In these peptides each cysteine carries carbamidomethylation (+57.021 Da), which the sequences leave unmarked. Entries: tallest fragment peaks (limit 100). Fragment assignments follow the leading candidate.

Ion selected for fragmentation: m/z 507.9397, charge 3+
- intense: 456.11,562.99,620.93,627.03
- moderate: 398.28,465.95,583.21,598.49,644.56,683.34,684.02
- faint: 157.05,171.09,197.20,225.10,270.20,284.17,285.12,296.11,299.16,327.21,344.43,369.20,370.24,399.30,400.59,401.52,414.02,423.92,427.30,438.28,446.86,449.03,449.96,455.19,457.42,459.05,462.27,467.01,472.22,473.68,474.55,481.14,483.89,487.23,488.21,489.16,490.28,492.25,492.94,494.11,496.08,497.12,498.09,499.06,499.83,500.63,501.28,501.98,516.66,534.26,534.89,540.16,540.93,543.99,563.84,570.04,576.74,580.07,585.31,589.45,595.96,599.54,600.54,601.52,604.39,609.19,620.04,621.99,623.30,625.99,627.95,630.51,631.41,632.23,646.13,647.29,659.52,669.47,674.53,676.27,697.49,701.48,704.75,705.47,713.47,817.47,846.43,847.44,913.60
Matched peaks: 472.22 = y4; 457.42 = y9++; 534.26 = y11++; 562.99 = y12++; 598.49 = y13++; 627.03 = y14++; 683.34 = y15++; 456.11 = y15+++; 157.05 = b2; 270.20 = b3; 327.21 = b4; 398.28 = b5; 644.56 = b15++; 399.30 = b5 13C
Best match: GVLGAGGPPGSSLHTSK, secure
Mods: none | Precursor error: +1.7 ppm | Bonds covered: 8 of 16 | Residues whose order the peaks leave open: G1-V2, G7-P8, P9-L13, H14-T15, S16-K17

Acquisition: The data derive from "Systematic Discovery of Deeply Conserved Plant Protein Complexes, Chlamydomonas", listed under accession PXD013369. The analysed material came from Chlamydomonas reinhardtii. Co-fractionation mass spectrometry (CF-MS) of Chlamydomonas reinhardtii native protein extracts, used to find conserved plant protein complexes. Whole-organism extract of strain UTEX 90 was separated by size exclusion and by ion exchange chromatography. An attempted nuclear extract of the cell-wall-less strain UTEX 2337 was separated by size exclusion. Each fraction was analysed by LC-MS/MS. Recorded for this sample: run type: fraction series; strain: UTEX 2337 (cell wall-less); material: whole cells; extract: nuclear extract (CelLytic PN kit); method: size exclusion fractionation (BioSep-SEC-s4000), Orbitrap Fusion; fraction: 27. Proteolytic enzyme: trypsin. Fragments were measured at unit resolution, so match them within 0.5 m/z.